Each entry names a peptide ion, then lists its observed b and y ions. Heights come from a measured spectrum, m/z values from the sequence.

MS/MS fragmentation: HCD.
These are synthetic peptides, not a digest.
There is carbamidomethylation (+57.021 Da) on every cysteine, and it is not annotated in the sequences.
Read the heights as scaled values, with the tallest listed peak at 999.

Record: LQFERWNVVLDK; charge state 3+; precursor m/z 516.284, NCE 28
147.11 -- 40 y1
242.15 -- 150 b2
262.14 -- 50 y2
375.22 -- 40 y3
474.29 -- 40 y4
515.30 -- 20 y8^2
573.36 -- 20 y5
579.82 -- 70 y9^2
653.35 -- 999 y10^2
717.38 -- 240 y11^2

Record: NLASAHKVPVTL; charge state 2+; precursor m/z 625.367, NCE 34
132.10 -- 160 y1
228.13 -- 999 b2
233.15 -- 689 y2
299.17 -- 340 b3
386.20 -- 60 b4
397.25 -- 50 y7^2
429.27 -- 340 y4
432.77 -- 30 y8^2
457.24 -- 20 b5
459.76 -- 110 b9^2
476.28 -- 50 y9^2
509.30 -- 70 b10^2
511.80 -- 100 y10^2
528.34 -- 60 y5
559.82 -- 20 b11^2
568.35 -- 100 y11^2
656.43 -- 100 y6
722.39 -- 300 b7
793.49 -- 150 y7
821.46 -- 450 b8
864.53 -- 50 y8
918.52 -- 30 b9
951.56 -- 110 y9
1017.58 -- 130 b10
1022.60 -- 130 y10

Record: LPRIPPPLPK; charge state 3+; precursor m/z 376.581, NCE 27
147.11 -- 80 y1
184.13 -- 20 b3^2
211.14 -- 60 b2
240.67 -- 110 b4^2
244.17 -- 999 y2
276.18 -- 40 y5^2
289.19 -- 639 b5^2
324.71 -- 70 y6^2
337.72 -- 70 b6^2
357.25 -- 70 y3
367.25 -- 250 b3
386.25 -- 40 b7^2
454.30 -- 440 y4
459.30 -- 20 y8^2
480.33 -- 839 b4
507.83 -- 629 y9^2
551.36 -- 390 y5
577.38 -- 30 b5
648.41 -- 40 y6
674.43 -- 10 b6
771.49 -- 240 b7

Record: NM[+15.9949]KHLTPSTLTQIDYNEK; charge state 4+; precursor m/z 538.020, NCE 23
371.19 -- 45 b6^2
390.20 -- 91 y3
391.19 -- 182 y6^2
414.22 -- 227 b11^3
455.22 -- 45 y7^2
505.74 -- 136 y8^2
513.76 -- 500 b9^2
532.94 -- 136 b14^3
553.26 -- 227 y4
562.29 -- 91 y9^2
570.30 -- 726 b10^2
620.82 -- 227 b11^2
668.29 -- 999 y5
684.85 -- 636 b12^2
741.37 -- 91 b6
781.37 -- 818 y6
909.43 -- 272 y7

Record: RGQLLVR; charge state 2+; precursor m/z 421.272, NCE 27
175.12 -- 999 y1
228.14 -- 10 b4^2
274.19 -- 40 y2
284.68 -- 80 b5^2
334.22 -- 20 b6^2
342.19 -- 50 b3
387.27 -- 40 y3
455.27 -- 250 b4
500.36 -- 50 y4
568.36 -- 559 b5
628.41 -- 70 y5
667.42 -- 739 b6
685.44 -- 410 y6